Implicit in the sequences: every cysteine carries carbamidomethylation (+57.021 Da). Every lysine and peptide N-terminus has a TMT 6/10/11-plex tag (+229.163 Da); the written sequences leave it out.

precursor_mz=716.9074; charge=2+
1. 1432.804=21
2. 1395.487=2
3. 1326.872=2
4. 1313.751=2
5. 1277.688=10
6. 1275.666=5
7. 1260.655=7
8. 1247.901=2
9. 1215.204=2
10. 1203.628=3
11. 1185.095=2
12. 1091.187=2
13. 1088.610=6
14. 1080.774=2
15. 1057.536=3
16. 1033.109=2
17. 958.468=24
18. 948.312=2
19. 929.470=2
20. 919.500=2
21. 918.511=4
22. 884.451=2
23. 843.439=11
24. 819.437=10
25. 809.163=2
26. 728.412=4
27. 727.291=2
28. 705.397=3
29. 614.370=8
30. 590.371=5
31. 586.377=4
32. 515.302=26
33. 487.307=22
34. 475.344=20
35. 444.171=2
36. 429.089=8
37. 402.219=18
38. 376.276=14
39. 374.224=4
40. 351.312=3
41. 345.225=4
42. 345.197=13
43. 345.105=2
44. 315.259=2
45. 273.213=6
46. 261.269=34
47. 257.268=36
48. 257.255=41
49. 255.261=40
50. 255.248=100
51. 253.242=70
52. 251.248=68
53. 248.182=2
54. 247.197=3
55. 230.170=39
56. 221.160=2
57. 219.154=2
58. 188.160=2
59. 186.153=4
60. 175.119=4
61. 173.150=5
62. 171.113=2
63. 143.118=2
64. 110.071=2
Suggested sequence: DGLVNDDVK
Estimated confidence: confident
Other candidates: -
Modified residues: only the fixed ones | Elemental formula: C56[13C]8H107N13[15N]2O21 | Monoisotopic mass: 1431.7975 Da | Precursor mass error: +1.9 ppm | Backbone bonds with an ion: 8 of 8 | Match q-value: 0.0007 | Order not fixed by the main ion series: none
Identified fragments: 230.170 [cleaved tag], 345.105 [int(NDD)], 345.197 [b1], 374.224 [a2], 376.276 [y1], 402.219 [b2], 444.171 [int(VNDD)], 475.344 [y2], 487.307 [a3], 515.302 [b3], 586.377 [a4], 590.371 [y3], 614.370 [b4], 705.397 [y4], 728.412 [b5], 819.437 [y5], 843.439 [b6], 918.511 [y6], 958.468 [b7], 1057.536 [b8], 1088.610 [y8], 1432.804 [prec]

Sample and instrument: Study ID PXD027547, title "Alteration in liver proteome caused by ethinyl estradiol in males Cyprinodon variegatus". Sample organism: Cyprinodon variegatus. Liver proteins extracted in urea/thiourea/CHAPS by sonication, acetone precipitated, trypsin digested, TMT10-plex labelled, pooled, high-pH reversed-phase fractionated into 8 fractions; nanoLC (EASY-nLC) ESI-MS/MS on LTQ Orbitrap Elite. Sample conditions: run type: fraction series; material: liver; sex: male; TMT mix: 5 ethinyl estradiol 100 ng/L pools and 5 solvent control (DMSO) pools; time: 7 days exposure. The digest was prepared with trypsin. Spectrometer: LTQ Orbitrap Elite.